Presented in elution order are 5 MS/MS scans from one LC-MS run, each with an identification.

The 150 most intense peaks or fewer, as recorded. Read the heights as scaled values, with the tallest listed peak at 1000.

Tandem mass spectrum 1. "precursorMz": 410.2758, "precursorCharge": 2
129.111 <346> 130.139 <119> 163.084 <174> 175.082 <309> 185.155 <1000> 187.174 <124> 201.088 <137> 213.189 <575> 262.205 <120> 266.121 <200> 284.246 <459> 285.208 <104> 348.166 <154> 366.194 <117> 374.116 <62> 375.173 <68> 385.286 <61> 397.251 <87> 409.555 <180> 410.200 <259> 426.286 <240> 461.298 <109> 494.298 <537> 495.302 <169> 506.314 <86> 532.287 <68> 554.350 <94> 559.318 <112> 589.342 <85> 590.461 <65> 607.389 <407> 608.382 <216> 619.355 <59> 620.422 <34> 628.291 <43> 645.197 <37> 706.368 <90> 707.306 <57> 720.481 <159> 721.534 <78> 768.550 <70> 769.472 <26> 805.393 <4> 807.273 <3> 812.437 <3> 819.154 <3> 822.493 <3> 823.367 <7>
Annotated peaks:
397.251: y3 +LHK
494.298: y4 +P
607.389: y5 +L
720.481: y6 +L
495.302: y4 isotope
Shortlist:
- VLLPLHK (prob. 0.90)
Calculated mass: 818.5378 Da
Precursor error: -0.9 ppm
Measured neutral mass: 818.537 Da
Stretches of unproven order: L5-K7

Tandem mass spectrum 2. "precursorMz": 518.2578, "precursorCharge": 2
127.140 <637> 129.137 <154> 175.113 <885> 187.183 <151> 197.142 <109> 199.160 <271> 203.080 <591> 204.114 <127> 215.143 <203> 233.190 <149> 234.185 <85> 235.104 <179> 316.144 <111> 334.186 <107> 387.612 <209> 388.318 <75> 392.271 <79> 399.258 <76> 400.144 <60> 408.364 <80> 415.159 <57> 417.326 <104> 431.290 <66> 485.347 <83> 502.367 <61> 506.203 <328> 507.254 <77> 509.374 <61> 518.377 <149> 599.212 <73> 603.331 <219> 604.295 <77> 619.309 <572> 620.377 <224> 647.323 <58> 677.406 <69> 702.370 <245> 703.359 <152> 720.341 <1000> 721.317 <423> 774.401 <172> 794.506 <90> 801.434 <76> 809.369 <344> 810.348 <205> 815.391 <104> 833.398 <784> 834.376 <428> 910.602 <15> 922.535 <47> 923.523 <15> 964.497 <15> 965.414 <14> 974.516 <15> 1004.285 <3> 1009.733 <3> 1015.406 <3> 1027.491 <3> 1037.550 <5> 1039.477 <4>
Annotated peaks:
175.113: y1 +R
506.203: y4 +NNC
619.309: y5 +L
720.341: y6 +T
833.398: y7 +L
964.497: y8 +M
203.080: b2 +AM
815.391: y7-H2O
Shortlist:
- AMLTLNNCR (prob. 0.90)
Measured neutral mass: 1034.501 Da

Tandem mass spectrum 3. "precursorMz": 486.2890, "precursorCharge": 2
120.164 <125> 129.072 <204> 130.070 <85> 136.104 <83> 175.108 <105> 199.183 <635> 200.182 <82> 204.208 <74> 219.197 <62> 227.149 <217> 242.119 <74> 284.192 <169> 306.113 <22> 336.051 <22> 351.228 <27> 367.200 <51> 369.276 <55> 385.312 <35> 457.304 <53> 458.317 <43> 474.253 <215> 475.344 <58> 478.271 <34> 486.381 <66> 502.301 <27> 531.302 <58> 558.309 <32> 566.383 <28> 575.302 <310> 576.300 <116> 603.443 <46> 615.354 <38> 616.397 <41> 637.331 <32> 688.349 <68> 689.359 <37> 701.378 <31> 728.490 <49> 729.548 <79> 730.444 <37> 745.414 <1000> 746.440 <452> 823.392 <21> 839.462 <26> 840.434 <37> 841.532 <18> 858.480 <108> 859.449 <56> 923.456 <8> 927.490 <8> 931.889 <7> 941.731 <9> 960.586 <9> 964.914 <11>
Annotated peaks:
474.253: y4
575.302: y5 +T
745.414: y7 +GI
858.480: y8 +L
284.192: b3 +LLG
199.183: a2
576.300: y5 isotope
Shortlist:
- LLGITPVCR (prob. 0.90)
Measured neutral mass: 970.563 Da

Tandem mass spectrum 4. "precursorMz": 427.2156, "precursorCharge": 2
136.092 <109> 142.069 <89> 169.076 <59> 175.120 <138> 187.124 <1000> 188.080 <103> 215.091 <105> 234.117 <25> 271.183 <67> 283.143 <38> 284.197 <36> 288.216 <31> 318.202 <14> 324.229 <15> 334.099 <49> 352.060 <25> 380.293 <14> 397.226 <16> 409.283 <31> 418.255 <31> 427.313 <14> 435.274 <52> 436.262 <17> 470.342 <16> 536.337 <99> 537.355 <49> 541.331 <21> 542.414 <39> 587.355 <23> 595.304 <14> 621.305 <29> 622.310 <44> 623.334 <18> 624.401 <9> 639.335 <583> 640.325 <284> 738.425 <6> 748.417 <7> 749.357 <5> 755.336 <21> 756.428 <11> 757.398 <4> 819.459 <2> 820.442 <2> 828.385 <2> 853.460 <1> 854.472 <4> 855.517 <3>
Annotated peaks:
175.120: y1 +R
435.274: y3 +FL
536.337: y4 +T
639.335: y5 +C
738.425: y6 +V
271.183: y2-NH3
418.255: y3-NH3
621.305: y5-H2O
622.310: y5-NH3
Shortlist:
- DVCTFLR (prob. 0.90)
Measured neutral mass: 852.417 Da

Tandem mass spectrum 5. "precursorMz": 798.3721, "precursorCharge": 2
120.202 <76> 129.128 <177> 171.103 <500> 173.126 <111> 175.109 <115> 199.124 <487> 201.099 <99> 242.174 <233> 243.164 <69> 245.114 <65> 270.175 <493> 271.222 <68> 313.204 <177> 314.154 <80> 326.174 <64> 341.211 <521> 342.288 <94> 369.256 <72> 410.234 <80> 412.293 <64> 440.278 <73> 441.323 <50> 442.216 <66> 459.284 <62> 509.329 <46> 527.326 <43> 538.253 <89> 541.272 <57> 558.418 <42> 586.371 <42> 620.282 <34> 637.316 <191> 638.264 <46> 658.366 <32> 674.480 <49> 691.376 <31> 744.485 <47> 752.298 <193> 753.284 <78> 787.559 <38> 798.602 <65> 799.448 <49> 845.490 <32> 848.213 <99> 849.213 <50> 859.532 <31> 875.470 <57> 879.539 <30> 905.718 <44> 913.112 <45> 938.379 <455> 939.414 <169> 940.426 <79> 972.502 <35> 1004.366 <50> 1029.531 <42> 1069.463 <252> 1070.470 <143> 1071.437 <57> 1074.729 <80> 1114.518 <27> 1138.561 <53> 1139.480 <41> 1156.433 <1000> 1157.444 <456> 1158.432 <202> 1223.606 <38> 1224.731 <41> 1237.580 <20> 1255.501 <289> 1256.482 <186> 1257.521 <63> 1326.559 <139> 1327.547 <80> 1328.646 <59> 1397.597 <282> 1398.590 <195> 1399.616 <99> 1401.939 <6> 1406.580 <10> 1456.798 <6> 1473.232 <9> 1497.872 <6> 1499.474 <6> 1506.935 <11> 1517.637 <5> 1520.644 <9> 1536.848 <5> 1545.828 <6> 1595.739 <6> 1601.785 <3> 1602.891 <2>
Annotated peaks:
752.298: y6
938.379: y7 +W
1069.463: y8 +M
1156.433: y9 +S
1255.501: y10 +V
1326.559: y11 +A
1397.597: y12 +A
270.175: b3 +VVA
341.211: b4 +A
440.278: b5 +V
527.326: b6 +S
658.366: b7 +M
509.329: b6-H2O
412.293: a5
1595.739: p
1070.470: y8 isotope
1157.444: y9 isotope
1158.432: y9 2nd isotope
1327.547: y11 isotope
1398.590: y12 isotope
1399.616: y12 2nd isotope
Shortlist:
- VVAAVSMWDVCMER (prob. 0.90)
Measured neutral mass: 1594.730 Da

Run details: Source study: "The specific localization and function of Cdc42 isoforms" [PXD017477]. The sample derives from Homo sapiens. Sample details: strain: HEK; material: cell lysate; extract: GFP-Trap immunoprecipitation, on-bead trypsin/LysC digest; time: 2 days after transfection. The proteins were cleaved with trypsin. Spectra were acquired by HCD fragmentation; the instrument was Orbitrap Fusion.